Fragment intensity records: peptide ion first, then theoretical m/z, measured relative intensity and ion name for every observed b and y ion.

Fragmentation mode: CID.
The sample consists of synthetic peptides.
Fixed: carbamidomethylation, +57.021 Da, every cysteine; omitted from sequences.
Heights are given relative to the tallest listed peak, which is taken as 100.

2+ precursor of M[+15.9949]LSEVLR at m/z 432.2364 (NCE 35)
175.119(8) <y1>
258.661(1) <y4^2+>
261.127(34) <b2>
288.203(16) <y2>
302.177(1) <y5^2+>
348.159(7) <b3>
358.719(1) <y6^2+>
387.271(10) <y3>
477.201(2) <b4>
516.314(18) <y4>
576.270(3) <b5>
603.346(100) <y5>
689.354(2) <b6>
716.430(5) <y6>

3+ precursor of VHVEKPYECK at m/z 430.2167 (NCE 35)
147.113(1) <y1>
154.075(1) <y2^2+>
168.605(1) <b3^2+>
218.597(1) <y3^2+>
233.126(2) <b4^2+>
237.135(54) <b2>
297.174(1) <b5^2+>
307.143(14) <y2>
336.203(12) <b3>
345.700(2) <b6^2+>
348.655(21) <y5^2+>
412.702(13) <y6^2+>
436.186(2) <y3>
465.246(5) <b4>
477.223(8) <y7^2+>
491.753(9) <b8^2+>
526.758(100) <y8^2+>
571.769(4) <b9^2+>
593.341(4) <b5>
595.287(23) <y9^2+>
599.249(6) <y4>
690.393(1) <b6>
696.302(25) <y5>
824.397(5) <y6>
853.457(1) <b7>
953.440(1) <y7>
982.499(1) <b8>
1052.508(1) <y8>

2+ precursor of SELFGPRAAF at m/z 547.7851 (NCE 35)
166.086(6) <y1>
217.082(33) <b2>
237.123(3) <y2>
281.161(1) <y5^2+>
308.160(1) <y3>
309.672(1) <y6^2+>
330.166(44) <b3>
383.206(3) <y7^2+>
394.208(1) <b7^2+>
429.727(3) <b8^2+>
439.748(33) <y8^2+>
464.262(2) <y4>
465.246(32) <b9^2+>
477.234(28) <b4>
504.269(1) <y9^2+>
534.256(12) <b5>
561.314(37) <y5>
618.336(100) <y6>
631.309(1) <b6>
765.404(73) <y7>
787.410(5) <b7>
858.447(7) <b8>
878.488(30) <y8>
929.484(28) <b9>
1007.531(1) <y9>

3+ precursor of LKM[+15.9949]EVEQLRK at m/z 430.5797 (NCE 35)
147.113(2) <y1>
152.111(1) <y2^2+>
195.114(1) <b3^2+>
208.653(1) <y3^2+>
242.186(11) <b2>
259.636(2) <b4^2+>
272.682(10) <y4^2+>
303.214(4) <y2>
309.170(3) <b5^2+>
337.203(4) <y5^2+>
373.691(3) <b6^2+>
386.737(14) <y6^2+>
389.222(2) <b3>
416.298(15) <y3>
437.721(1) <b7^2+>
451.259(4) <y7^2+>
494.263(5) <b8^2+>
518.264(6) <b4>
524.776(100) <y8^2+>
544.357(20) <y4>
572.313(12) <b9^2+>
588.824(25) <y9^2+>
617.333(5) <b5>
673.399(9) <y5>
746.375(6) <b6>
772.468(3) <y6>
874.434(1) <b7>
901.510(1) <y7>
987.518(1) <b8>
1048.546(1) <y8>

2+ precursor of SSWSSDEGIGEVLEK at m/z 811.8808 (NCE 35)
276.155(5) <y2>
361.151(3) <b3>
389.239(16) <y3>
394.232(1) <y7^2+>
422.742(1) <y8^2+>
448.183(5) <b4>
488.308(23) <y4>
535.215(2) <b5>
544.777(1) <y10^2+>
588.293(1) <y11^2+>
617.350(11) <y5>
631.809(3) <y12^2+>
650.242(8) <b6>
674.372(100) <y6>
724.849(81) <y13^2+>
768.365(3) <y14^2+>
779.284(11) <b7>
787.456(14) <y7>
836.306(5) <b8>
844.477(50) <y8>
949.390(34) <b9>
973.520(23) <y9>
1006.411(6) <b10>
1088.547(29) <y10>
1135.454(13) <b11>
1175.579(39) <y11>
1234.522(19) <b12>
1262.611(39) <y12>
1347.606(12) <b13>
1448.690(2) <y13>
1476.649(16) <b14>

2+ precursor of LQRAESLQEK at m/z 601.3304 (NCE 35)
242.150(5) <b2>
276.155(17) <y2>
302.669(1) <y5^2+>
367.190(2) <y6^2+>
398.251(29) <b3>
399.727(12) <b7^2+>
404.214(16) <y3>
463.756(14) <b8^2+>
469.288(24) <b4>
480.759(11) <y8^2+>
517.298(11) <y4>
528.278(28) <b9^2+>
544.788(49) <y9^2+>
598.331(1) <b5>
604.330(3) <y5>
685.363(21) <b6>
733.373(8) <y6>
798.447(77) <b7>
804.410(19) <y7>
926.505(100) <b8>
960.511(9) <y8>
1055.548(91) <b9>

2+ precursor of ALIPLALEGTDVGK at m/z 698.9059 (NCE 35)
204.134(1) <y2>
298.213(11) <b3>
303.203(2) <y3>
353.174(1) <y7^2+>
395.265(2) <b4>
409.716(1) <y8^2+>
418.230(3) <y4>
445.235(1) <y9^2+>
501.777(1) <y10^2+>
508.349(2) <b5>
519.277(2) <y5>
550.303(2) <y11^2+>
576.299(14) <y6>
579.386(12) <b6>
606.845(20) <y12^2+>
663.387(1) <y13^2+>
692.471(1) <b7>
705.341(7) <y7>
818.425(13) <y8>
821.513(11) <b8>
878.535(2) <b9>
889.463(11) <y9>
979.582(3) <b10>
1002.547(2) <y10>
1094.609(2) <b11>
1099.599(100) <y11>
1193.678(11) <b12>
1212.683(4) <y12>
1250.699(1) <b13>
1325.767(1) <y13>

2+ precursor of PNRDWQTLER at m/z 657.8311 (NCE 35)
212.103(3) <b2>
304.162(5) <y2>
335.159(1) <b5^2+>
368.204(10) <b3>
399.188(3) <b6^2+>
417.246(6) <y3>
449.712(4) <b7^2+>
474.233(3) <y7^2+>
483.231(75) <b4>
506.254(2) <b8^2+>
518.293(11) <y4>
552.283(15) <y8^2+>
570.775(5) <b9^2+>
609.305(15) <y9^2+>
646.352(11) <y5>
669.310(5) <b5>
797.369(17) <b6>
832.431(100) <y6>
898.417(8) <b7>
947.458(35) <y7>
1011.501(12) <b8>
1103.559(1) <y8>
1140.543(54) <b9>

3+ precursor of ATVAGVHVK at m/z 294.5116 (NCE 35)
147.113(1) <y1>
173.092(15) <b2>
192.124(1) <y3^2+>
241.658(1) <y4^2+>
246.181(1) <y2>
270.169(2) <y5^2+>
272.160(1) <b3>
305.687(14) <y6^2+>
318.677(1) <b7^2+>
343.198(1) <b4>
355.221(100) <y7^2+>
368.211(1) <b8^2+>
383.240(1) <y3>
400.219(1) <b5>
405.745(15) <y8^2+>
482.309(1) <y4>
499.287(1) <b6>
539.330(3) <y5>
610.367(1) <y6>
636.346(1) <b7>
709.436(1) <y7>

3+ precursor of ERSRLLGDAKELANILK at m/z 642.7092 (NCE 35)
187.095(1) <b3^2+>
187.144(1) <y3^2+>
244.166(2) <y4^2+>
260.197(7) <y2>
265.146(3) <b4^2+>
286.151(2) <b2>
336.226(1) <y6^2+>
373.183(3) <b3>
373.281(3) <y3>
378.230(1) <b6^2+>
400.747(3) <y7^2+>
406.741(3) <b7^2+>
464.254(100) <b8^2+>
487.324(4) <y4>
499.773(14) <b9^2+>
500.314(14) <y9^2+>
529.284(8) <b4>
557.827(7) <y10^2+>
558.361(13) <y5>
563.820(13) <b10^2+>
586.338(13) <y11^2+>
628.341(35) <b11^2+>
671.445(9) <y6>
684.883(19) <b12^2+>
699.422(6) <y13^2+>
720.402(20) <b13^2+>
755.452(8) <b6>
777.423(34) <b14^2+>
777.472(34) <y14^2+>
800.488(9) <y7>
812.474(10) <b7>
833.965(70) <b15^2+>
890.507(77) <b16^2+>
899.039(10) <y16^2+>
927.501(10) <b8>
928.583(8) <y8>
998.538(2) <b9>
999.620(34) <y9>
1114.647(1) <y10>
1171.668(1) <y11>
1284.752(1) <y12>
1397.836(1) <y13>

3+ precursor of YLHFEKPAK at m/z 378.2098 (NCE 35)
109.579(1) <y2^2+>
147.113(5) <y1>
158.105(3) <y3^2+>
207.610(1) <b3^2+>
218.150(1) <y2>
222.152(1) <y4^2+>
277.155(17) <b2>
281.145(1) <b4^2+>
286.674(5) <y5^2+>
315.203(19) <y3>
345.666(2) <b5^2+>
360.208(15) <y6^2+>
409.713(9) <b6^2+>
414.214(8) <b3>
428.737(100) <y7^2+>
443.298(3) <y4>
458.240(1) <b7^2+>
485.279(62) <y8^2+>
493.758(13) <b8^2+>
561.282(1) <b4>
572.340(3) <y5>
690.325(6) <b5>
719.409(6) <y6>
818.420(1) <b6>

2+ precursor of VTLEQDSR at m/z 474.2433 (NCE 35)
175.119(2) <y1>
201.123(26) <b2>
253.122(1) <y4^2+>
262.151(23) <y2>
314.207(2) <b3>
317.643(1) <y5^2+>
374.185(34) <y6^2+>
377.178(10) <y3>
424.709(15) <y7^2+>
443.250(13) <b4>
505.237(31) <y4>
571.309(4) <b5>
634.279(43) <y5>
686.336(16) <b6>
747.363(100) <y6>
773.368(2) <b7>
848.411(12) <y7>

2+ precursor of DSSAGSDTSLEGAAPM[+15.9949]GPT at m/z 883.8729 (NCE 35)
274.140(1) <y3>
290.098(1) <b3>
361.135(1) <b4>
418.157(1) <b5>
421.175(1) <y4>
505.189(2) <b6>
518.228(100) <y5>
589.265(60) <y6>
620.216(2) <b7>
660.302(4) <y7>
717.324(31) <y8>
721.263(9) <b8>
808.296(7) <b9>
846.366(21) <y9>
921.380(11) <b10>
959.450(8) <y10>
1046.482(10) <y11>
1050.422(25) <b11>
1107.444(2) <b12>
1147.530(2) <y12>
1178.481(59) <b13>
1249.518(93) <b14>
1262.557(3) <y13>
1346.571(1) <b15>
1349.589(1) <y14>
1406.610(7) <y15>
1477.647(3) <y16>
1493.606(11) <b16>
1550.628(1) <b17>